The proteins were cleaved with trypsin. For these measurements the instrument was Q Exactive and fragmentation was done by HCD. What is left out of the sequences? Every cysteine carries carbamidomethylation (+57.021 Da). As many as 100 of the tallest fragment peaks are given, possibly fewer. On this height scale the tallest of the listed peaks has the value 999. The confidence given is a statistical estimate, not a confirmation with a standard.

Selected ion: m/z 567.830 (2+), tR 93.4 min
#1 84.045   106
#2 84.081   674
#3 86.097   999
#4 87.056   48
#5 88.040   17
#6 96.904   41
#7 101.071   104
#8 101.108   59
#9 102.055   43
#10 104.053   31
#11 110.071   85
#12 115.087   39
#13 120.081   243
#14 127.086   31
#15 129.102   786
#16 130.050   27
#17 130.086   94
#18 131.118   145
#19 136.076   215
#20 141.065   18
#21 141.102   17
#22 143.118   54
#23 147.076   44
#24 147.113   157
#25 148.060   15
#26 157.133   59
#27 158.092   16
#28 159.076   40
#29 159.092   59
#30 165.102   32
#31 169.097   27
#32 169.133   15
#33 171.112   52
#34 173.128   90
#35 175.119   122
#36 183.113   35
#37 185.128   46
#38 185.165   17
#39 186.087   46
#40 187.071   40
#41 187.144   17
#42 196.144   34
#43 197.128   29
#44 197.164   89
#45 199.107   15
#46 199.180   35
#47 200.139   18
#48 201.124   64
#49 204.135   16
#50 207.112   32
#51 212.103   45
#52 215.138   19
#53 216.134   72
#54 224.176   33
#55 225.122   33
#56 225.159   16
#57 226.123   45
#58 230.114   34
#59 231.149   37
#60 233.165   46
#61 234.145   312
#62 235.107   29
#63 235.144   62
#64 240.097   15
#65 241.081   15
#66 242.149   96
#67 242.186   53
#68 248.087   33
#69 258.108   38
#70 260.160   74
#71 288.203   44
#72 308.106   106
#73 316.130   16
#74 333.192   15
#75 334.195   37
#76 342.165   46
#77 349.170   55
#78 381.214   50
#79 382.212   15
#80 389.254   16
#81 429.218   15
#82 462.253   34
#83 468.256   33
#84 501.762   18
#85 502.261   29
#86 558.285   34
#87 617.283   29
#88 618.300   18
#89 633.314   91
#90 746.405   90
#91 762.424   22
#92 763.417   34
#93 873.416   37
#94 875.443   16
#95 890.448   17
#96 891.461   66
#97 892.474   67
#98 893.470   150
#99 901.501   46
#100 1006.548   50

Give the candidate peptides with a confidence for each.
KLFLGNLDSK
Certainty: very high, 99%
Close rivals: -

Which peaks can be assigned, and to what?
84.081 = immonium K-NH3 | 86.097 = immonium L/I | 87.056 = immonium N | 88.040 = immonium D | 101.108 = a1 | 120.081 = immonium F | 129.102 = y1-H2O | 130.086 = y1-NH3 | 147.113 = y1 | 216.134 = y2-H2O | 224.176 = b2-H2O | 225.159 = b2-NH3 | 234.145 = y2 | 242.186 = b2 | 349.170 = y3 | 389.254 = b3 | 462.253 = y4 | 558.285 = y5-H2O | 633.314 = y6 | 746.405 = y7 | 893.470 = y8 | 901.501 = b8 | 1006.548 = y9

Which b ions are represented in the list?
b2, b3 and b8.

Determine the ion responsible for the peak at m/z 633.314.
m/z 633.314 represents y6, namely the last 6 residues (GNLDSK), charge 1+.

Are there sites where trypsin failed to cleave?
Count: 1. Location: after K1.